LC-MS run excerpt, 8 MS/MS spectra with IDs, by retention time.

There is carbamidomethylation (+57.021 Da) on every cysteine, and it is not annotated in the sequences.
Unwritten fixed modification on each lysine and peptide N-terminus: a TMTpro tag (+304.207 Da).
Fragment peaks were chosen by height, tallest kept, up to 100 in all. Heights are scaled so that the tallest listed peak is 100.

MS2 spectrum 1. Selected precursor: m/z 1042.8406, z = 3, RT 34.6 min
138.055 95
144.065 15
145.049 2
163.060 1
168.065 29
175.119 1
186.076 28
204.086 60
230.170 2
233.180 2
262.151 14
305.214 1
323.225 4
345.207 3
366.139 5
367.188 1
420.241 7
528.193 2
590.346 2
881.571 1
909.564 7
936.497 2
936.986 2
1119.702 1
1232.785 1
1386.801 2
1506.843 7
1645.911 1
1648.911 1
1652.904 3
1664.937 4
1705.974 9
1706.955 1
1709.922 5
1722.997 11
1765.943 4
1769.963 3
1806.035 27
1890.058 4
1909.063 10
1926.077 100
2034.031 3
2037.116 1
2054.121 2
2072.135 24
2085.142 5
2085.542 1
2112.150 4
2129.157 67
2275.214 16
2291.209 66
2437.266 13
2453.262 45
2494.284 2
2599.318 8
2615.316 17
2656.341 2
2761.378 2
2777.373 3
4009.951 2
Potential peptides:
- DGKPLLN[+1403.5073]DSR: fairly confident, 90%
Chemical formula: C116[13C]14H218N20[15N]4O62
Mass error: +0.2 ppm
Bond coverage: 6 of 9
Source protein: Hepatic and glial cell adhesion molecule (Hepacam, A0A8I6B3X3)
Protein positions: 183-192
Residues whose order the peaks leave open: G2-K3, P4-L5, N7-D8
Interpreted peaks: 175.12 (y_1); 262.15 (y_2); 420.24 (b_1); 909.56 (b_3); 1119.70 (b_5); 1232.79 (b_6); 881.57 (a_3); 138.06 (HexNAc fragment oxonium); 144.07 (HexNAc fragment oxonium); 168.07 (HexNAc-2H2O oxonium); 186.08 (HexNAc-H2O oxonium); 204.09 (HexNAc oxonium); 366.14 (HexHexNAc oxonium); 528.19 (Hex2HexNAc oxonium); 1723.00 (Y0); 1926.08 (Y1); 2072.14 (Y1+Fuc); 2129.16 (Y2); 2275.21 (Y2+Fuc); 2291.21 (Y3); 2453.26 (Y4); 2615.32 (Y5); 305.21 (cleaved tag)

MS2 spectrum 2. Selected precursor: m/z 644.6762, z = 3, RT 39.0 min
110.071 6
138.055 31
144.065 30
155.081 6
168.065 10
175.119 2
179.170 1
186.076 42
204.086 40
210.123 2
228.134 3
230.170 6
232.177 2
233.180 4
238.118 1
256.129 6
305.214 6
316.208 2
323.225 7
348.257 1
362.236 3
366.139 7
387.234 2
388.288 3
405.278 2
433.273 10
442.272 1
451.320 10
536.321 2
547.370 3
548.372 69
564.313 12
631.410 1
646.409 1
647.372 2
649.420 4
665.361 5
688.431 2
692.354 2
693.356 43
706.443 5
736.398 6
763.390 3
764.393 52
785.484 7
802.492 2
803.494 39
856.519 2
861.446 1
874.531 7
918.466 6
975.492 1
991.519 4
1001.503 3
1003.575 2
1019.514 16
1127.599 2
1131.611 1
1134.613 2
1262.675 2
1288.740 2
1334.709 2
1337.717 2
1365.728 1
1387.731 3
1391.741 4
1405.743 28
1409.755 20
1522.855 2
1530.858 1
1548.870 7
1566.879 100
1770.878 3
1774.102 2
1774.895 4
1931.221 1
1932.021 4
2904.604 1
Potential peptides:
- GAMEAPGT[+365.1322]PK: fairly confident, 90%
Chemical formula: C70[13C]14H140N14[15N]4O30S
Mass error: +0.7 ppm
Bond coverage: 9 of 9
Residues whose order the peaks leave open: none
Interpreted peaks: 451.32 (y_1); 548.37 (y_2); 649.42 (y_3); 706.44 (y_4); 803.49 (y_5); 874.53 (y_6); 1003.58 (y_7); 1134.61 (y_8); 362.24 (b_1); 433.27 (b_2); 564.31 (b_3); 693.36 (b_4); 764.39 (b_5); 861.45 (b_6); 918.47 (b_7); 1019.51 (b_8); 631.41 (y_3-18); 316.21 (y_3-18^2+); 688.43 (y_4-18); 785.48 (y_5-18); 856.52 (y_6-18); 1001.50 (b_8-18); 405.28 (a_2); 536.32 (a_3); 665.36 (a_4); 736.40 (a_5); 991.52 (a_8); 138.06 (HexNAc fragment oxonium); 144.07 (HexNAc fragment oxonium); 168.07 (HexNAc-2H2O oxonium); 186.08 (HexNAc-H2O oxonium); 204.09 (HexNAc oxonium); 366.14 (HexHexNAc oxonium); 1566.88 (Y0); 1932.02 (prec); 155.08 (PG internal); 238.12 (PGT-18 internal); 256.13 (PGT internal); 305.21 (cleaved tag)

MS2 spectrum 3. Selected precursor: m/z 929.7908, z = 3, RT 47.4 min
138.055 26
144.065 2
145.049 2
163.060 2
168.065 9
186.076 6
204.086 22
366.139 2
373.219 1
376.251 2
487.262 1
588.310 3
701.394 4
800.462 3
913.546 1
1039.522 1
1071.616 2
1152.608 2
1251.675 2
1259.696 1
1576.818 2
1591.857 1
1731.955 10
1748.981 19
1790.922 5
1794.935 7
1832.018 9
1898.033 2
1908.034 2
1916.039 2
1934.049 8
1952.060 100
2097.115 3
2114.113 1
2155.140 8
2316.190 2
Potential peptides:
- ANSTGTLVITNPTR carrying about 1038 Da of N-glycan of unsettled composition: fairly confident, 90%
Interpreted peaks: 373.22 (y_3); 487.26 (y_4); 588.31 (y_5); 701.39 (y_6); 800.46 (y_7); 913.55 (y_8); 1071.62 (y_10); 1259.70 (y_12); 376.25 (b_1); 138.06 (HexNAc fragment oxonium); 144.07 (HexNAc fragment oxonium); 168.07 (HexNAc-2H2O oxonium); 186.08 (HexNAc-H2O oxonium); 204.09 (HexNAc oxonium); 366.14 (HexHexNAc oxonium); 1748.98 (Y0); 1952.06 (Y1); 2155.14 (Y2)

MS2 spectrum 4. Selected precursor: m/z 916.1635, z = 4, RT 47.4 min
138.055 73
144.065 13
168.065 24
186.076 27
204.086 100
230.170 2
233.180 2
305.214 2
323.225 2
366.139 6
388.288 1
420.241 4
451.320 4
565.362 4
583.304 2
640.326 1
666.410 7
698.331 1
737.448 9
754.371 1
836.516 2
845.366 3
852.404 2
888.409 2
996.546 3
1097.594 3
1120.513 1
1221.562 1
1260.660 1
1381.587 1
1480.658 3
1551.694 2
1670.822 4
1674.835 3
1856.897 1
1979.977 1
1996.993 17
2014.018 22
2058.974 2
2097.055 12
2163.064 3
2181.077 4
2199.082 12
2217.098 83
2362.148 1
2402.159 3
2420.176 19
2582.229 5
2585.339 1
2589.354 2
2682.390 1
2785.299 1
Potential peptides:
- DYGNYTCVATNK plus an N-glycan near 1648 Da; its composition is open: fairly confident, 90%
Interpreted peaks: 451.32 (y_1); 565.36 (y_2); 666.41 (y_3); 737.45 (y_4); 836.52 (y_5); 996.55 (y_6); 1097.59 (y_7); 1260.66 (y_8); 420.24 (b_1); 583.30 (b_2); 640.33 (b_3); 754.37 (b_4); 138.06 (HexNAc fragment oxonium); 144.07 (HexNAc fragment oxonium); 168.07 (HexNAc-2H2O oxonium); 186.08 (HexNAc-H2O oxonium); 204.09 (HexNAc oxonium); 366.14 (HexHexNAc oxonium); 2014.02 (Y0); 2217.10 (Y1); 2420.18 (Y2); 2582.23 (Y3); 305.21 (cleaved tag)

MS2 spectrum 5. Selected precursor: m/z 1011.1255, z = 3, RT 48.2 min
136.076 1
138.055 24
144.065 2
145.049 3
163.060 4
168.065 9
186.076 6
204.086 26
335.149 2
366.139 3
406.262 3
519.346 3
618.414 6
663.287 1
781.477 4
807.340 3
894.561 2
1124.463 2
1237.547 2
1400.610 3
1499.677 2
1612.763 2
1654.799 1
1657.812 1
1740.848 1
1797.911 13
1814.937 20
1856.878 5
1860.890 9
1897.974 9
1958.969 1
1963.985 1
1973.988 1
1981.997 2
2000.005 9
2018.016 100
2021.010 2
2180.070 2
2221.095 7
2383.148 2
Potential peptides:
- TIVYLN[+1216.4229]GSAQECR: fairly confident, 90%
Chemical formula: C117[13C]7H204N22[15N]2O60S
Mass error: +0.0 ppm
Bond coverage: 8 of 12
Source protein: 5'-nucleotidase (Nt5e, P21588)
Protein positions: 344-356
Residues whose order the peaks leave open: G7-S8, A9-E11, C12-R13
Interpreted peaks: 335.15 (y_2); 663.29 (y_5); 807.34 (y_7); 406.26 (b_1); 519.35 (b_2); 618.41 (b_3); 781.48 (b_4); 894.56 (b_5); 138.06 (HexNAc fragment oxonium); 144.07 (HexNAc fragment oxonium); 168.07 (HexNAc-2H2O oxonium); 186.08 (HexNAc-H2O oxonium); 204.09 (HexNAc oxonium); 366.14 (HexHexNAc oxonium); 1814.94 (Y0); 2018.02 (Y1); 2221.10 (Y2); 2383.15 (Y3); 136.08 (imm Y)

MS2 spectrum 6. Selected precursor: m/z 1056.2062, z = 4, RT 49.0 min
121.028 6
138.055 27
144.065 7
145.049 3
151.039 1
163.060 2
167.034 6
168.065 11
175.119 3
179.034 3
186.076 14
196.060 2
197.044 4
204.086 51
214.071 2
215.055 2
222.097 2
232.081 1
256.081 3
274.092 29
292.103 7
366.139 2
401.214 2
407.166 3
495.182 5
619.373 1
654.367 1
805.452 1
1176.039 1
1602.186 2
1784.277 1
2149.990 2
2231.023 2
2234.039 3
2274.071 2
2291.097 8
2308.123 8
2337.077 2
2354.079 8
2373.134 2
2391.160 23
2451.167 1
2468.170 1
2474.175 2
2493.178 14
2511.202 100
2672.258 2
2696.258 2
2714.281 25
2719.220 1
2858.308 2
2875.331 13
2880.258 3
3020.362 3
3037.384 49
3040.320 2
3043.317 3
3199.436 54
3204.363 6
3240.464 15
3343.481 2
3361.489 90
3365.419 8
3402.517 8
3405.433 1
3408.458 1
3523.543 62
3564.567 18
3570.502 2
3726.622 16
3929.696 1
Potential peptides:
- GGSLWLN[+1913.6770]CSTNCPRPER: fairly confident, 90%
Chemical formula: C163[13C]7H274N34[15N]2O83S2
Mass error: +0.3 ppm
Bond coverage: 5 of 16
Source protein: Intercellular adhesion molecule 5 (Icam5, D4A435)
Protein positions: 48-64
Residues whose order the peaks leave open: G1-L4, L6-C12, P13-R14, P15-E16
Interpreted peaks: 175.12 (y_1); 401.21 (y_3); 654.37 (y_5); 619.37 (b_4); 805.45 (b_5); 138.06 (HexNAc fragment oxonium); 144.07 (HexNAc fragment oxonium); 168.07 (HexNAc-2H2O oxonium); 186.08 (HexNAc-H2O oxonium); 204.09 (HexNAc oxonium); 274.09 (NeuAc-H2O oxonium); 292.10 (NeuAc oxonium); 366.14 (HexHexNAc oxonium); 2308.12 (Y0); 2511.20 (Y1); 2714.28 (Y2)

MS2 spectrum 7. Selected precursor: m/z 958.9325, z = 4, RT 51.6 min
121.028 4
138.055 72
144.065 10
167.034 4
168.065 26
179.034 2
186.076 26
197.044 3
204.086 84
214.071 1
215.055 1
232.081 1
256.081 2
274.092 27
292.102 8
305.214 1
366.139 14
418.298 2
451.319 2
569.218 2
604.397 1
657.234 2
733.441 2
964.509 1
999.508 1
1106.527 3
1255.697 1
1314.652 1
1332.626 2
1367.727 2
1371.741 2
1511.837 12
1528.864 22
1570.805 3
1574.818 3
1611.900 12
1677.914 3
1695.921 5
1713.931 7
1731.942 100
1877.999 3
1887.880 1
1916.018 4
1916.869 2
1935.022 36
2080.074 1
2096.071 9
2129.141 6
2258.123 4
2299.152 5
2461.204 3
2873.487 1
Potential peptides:
- LSVECAN[+2303.8409]K: fairly confident, 90%
Chemical formula: C142[13C]14H260N20[15N]4O82S
Mass error: +0.6 ppm
Bond coverage: 5 of 7
Source protein: Synaptophysin (Syp, P07825)
Protein positions: 47-54
Residues whose order the peaks leave open: S2-V3, C5-A6
Interpreted peaks: 451.32 (y_1); 418.30 (b_1); 604.40 (b_3); 733.44 (b_4); 964.51 (b_6); 138.06 (HexNAc fragment oxonium); 144.07 (HexNAc fragment oxonium); 168.07 (HexNAc-2H2O oxonium); 186.08 (HexNAc-H2O oxonium); 204.09 (HexNAc oxonium); 274.09 (NeuAc-H2O oxonium); 292.10 (NeuAc oxonium); 366.14 (HexHexNAc oxonium); 657.23 (HexHexNAcNeuAc oxonium); 1528.86 (Y0); 1731.94 (Y1); 1878.00 (Y1+Fuc); 1935.02 (Y2); 305.21 (cleaved tag)

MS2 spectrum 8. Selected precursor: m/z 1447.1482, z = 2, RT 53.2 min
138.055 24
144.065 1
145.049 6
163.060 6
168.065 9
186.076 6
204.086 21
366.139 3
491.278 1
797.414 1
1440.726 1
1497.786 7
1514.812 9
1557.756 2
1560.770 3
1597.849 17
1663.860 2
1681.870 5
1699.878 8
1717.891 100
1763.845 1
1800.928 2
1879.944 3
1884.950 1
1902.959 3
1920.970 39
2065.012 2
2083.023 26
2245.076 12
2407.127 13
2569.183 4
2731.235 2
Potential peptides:
- GELN[+1378.4757]STLFSSR: fairly confident, 90%
Chemical formula: C111[13C]7H194N18[15N]2O62
Mass error: +0.0 ppm
Bond coverage: 2 of 10
Source protein: Prenylcysteine oxidase 1 (Pcyox1, Q99ML5)
Protein positions: 349-359
Residues whose order the peaks leave open: G1-E2, L3-N4, S5-R11
Interpreted peaks: 797.41 (y_7); 491.28 (b_2); 138.06 (HexNAc fragment oxonium); 144.07 (HexNAc fragment oxonium); 168.07 (HexNAc-2H2O oxonium); 186.08 (HexNAc-H2O oxonium); 204.09 (HexNAc oxonium); 366.14 (HexHexNAc oxonium); 1514.81 (Y0); 1717.89 (Y1); 1920.97 (Y2); 2083.02 (Y3); 2245.08 (Y4); 2407.13 (Y5)

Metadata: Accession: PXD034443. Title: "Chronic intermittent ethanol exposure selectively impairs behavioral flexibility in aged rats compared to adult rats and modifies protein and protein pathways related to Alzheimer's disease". Sample organism: Rattus norvegicus. Recorded for this sample: material: hippocampus; time: aged (70 weeks old at start); tmt mix: ethanol gavage and water gavage rats; fraction: 24. Proteolysis: trypsin. Instrument for these spectra: Q Exactive HF.